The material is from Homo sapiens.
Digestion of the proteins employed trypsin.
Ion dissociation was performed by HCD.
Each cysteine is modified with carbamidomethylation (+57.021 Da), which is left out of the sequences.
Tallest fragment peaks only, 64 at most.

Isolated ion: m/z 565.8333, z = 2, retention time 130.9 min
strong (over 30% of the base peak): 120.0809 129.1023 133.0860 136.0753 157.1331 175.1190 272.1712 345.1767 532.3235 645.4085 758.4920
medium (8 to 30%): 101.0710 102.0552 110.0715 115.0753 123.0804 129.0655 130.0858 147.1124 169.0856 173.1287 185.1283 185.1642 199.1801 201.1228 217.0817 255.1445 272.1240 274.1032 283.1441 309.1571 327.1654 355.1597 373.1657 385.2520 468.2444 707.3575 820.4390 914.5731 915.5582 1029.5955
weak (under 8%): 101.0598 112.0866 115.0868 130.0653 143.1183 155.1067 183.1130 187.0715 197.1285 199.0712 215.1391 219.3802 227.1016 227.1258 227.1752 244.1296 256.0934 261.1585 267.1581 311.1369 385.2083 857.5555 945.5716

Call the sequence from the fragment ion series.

Precursor record: m/z 565.8333 | charge 2+ | neutral mass 1129.652 Da.

Take water plus a proton (19.018) as the start and read the y series from the C-terminus:
y1 175.1190: +156.1012 = R
y2 272.1712: +97.0522 = P
y3 385.2520: +113.0808 = L/I
y4 532.3235: +147.0715 = F
y5 645.4085: +113.0850 = L/I
y6 758.4920: +113.0835 = L/I
y7 857.5555: +99.0635 = V
y8 914.5731: +57.0176 = G
y9 1029.5955: +115.0224 = possibly D
Intact peptide (MH+) less the final y ion: 101.06 = T

Here is the b series, read from the N-terminus and starting from a proton (1.007):
b2 217.0817: +216.0744 = possibly D + T, or E + S
b3 274.1032: +57.0215 = G
b4 373.1657: +99.0625 = V

That gives T<gap 115.0224>GVLLFLPR; these steps do not settle the rest. Read L as L or I.

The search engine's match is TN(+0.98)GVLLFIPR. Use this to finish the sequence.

115.0224 = N(+0.98) (calculated 115.027)
Peptide mass: 1129.650 Da (calculated).

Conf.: 0.99
Identified fragments: immonium R-NH3 at 112.0866, immonium F at 120.0809, y1+ at 175.1190, b2-H2O+ at 199.0712, internal LL-CO at 199.1801, b2+ at 217.0817, internal LL at 227.1752, y2-NH3+ at 255.1445, b3-H2O+ at 256.0934, internal LF at 261.1585, internal N(+0.98)GV at 272.1240, y2+ at 272.1712, b3+ at 274.1032, a4+ at 345.1767, b4-H2O+ at 355.1597, b4+ at 373.1657, internal N(+0.98)GVL at 385.2083, y3+ at 385.2520, b5-H2O+ at 468.2444, y4+ at 532.3235, y5+ at 645.4085, y6+ at 758.4920, y7+ at 857.5555, y8+ at 914.5731, y9+ at 1029.5955